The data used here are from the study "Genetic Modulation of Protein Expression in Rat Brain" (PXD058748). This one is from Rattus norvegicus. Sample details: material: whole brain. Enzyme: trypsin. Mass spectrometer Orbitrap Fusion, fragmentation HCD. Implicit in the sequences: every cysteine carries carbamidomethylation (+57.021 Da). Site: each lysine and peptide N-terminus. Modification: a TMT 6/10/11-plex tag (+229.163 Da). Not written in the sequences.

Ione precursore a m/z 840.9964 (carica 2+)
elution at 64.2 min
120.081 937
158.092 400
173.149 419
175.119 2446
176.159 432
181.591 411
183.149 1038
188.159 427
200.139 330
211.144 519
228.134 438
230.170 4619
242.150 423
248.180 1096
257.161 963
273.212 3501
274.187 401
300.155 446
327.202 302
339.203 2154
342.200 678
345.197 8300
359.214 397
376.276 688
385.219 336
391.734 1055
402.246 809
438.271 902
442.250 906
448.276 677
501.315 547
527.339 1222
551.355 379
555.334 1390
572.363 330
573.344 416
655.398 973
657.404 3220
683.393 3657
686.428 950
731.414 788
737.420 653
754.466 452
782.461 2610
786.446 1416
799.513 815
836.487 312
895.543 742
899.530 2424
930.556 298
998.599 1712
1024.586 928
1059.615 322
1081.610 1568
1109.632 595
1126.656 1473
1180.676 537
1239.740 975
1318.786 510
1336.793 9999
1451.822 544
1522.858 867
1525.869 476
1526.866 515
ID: DPLQVLEGVVGAVR
Confidence: 0.99
Alternative assignments: none close
PTMs: only the fixed ones | Calculated monoisotopic mass: 1679.9773 Da | Mass error: +0.6 ppm | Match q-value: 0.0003 | Stretches of unproven order: G11-A12
Assignments: 158.092 y1-17; 175.119 y1; 183.149 int. PL-28; 200.139 int. QV-28; 211.144 int. PL; 228.134 int. QV; 230.170 cleaved tag; 242.150 int. LQ; 257.161 y2-17; 274.187 y2; 300.155 int. LEG; 327.202 int. VVGA; 339.203 int. PLQ; 342.200 int. VLE; 345.197 b1; 385.219 y4-17; 402.246 y4; 438.271 int. PLQV; 442.250 b2; 501.315 y5; 527.339 a3; 551.355 int. PLQVL; 555.334 b3; 655.398 a4; 657.404 y7; 683.393 b4; 754.466 a5; 782.461 b5; 786.446 y8; 895.543 b6; 899.530 y9; 998.599 y10; 1024.586 b7; 1081.610 b8; 1109.632 y11-17; 1126.656 y11; 1180.676 b9; 1239.740 y12; 1318.786 y13-18
Probably co-isolated: EITLLMQTLNTLSTPEEK, charge 3, m/z 840.47; its peaks: 376.276 y1; 573.344 b3; 686.428 b4; 731.414 y4; 799.513 b5; 930.556 b6